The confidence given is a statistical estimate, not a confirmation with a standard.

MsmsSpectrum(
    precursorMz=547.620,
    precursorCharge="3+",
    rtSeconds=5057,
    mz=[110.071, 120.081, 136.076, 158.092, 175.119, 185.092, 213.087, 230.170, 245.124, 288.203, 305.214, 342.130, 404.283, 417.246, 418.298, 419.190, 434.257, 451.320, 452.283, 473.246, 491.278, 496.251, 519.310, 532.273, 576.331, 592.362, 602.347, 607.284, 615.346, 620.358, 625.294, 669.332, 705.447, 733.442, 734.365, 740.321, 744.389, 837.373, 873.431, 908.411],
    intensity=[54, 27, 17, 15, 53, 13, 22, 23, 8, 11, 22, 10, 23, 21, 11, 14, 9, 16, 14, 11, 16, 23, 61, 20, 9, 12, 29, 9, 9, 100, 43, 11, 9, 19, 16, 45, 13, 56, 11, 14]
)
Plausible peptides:
1) (+304.21)-VDTIAPDESFSR	firm
Modifications: a TMTpro tag on the N-terminus
Chemical formula: C65[13C]7H114N16[15N]2O25
Protein: Ephrin type-B receptor 3 (EPHB3, P54753)
Position in protein: 157-168
Neutral mass: 1639.838 Da
Peaks accounted for:
120.08: immonium F
158.09: y1-NH3
175.12: y1
185.09: PD-CO internal
213.09: PD internal
245.12: y2-NH3
305.21: intact tag
342.13: PDE internal
404.28: b1
419.19: y7++
496.25: y4
519.31: b2
592.36: a3
602.35: b3-H2O
607.28: y5-H2O
620.36: b3
625.29: y5
705.45: a4
733.44: b4
740.32: y6
837.37: y7
908.41: y8

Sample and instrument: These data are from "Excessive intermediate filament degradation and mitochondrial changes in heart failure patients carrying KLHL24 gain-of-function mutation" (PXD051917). The material is from Homo sapiens. Enzyme: trypsin. The spectra come from Orbitrap Exploris 480, and fragmentation was by HCD.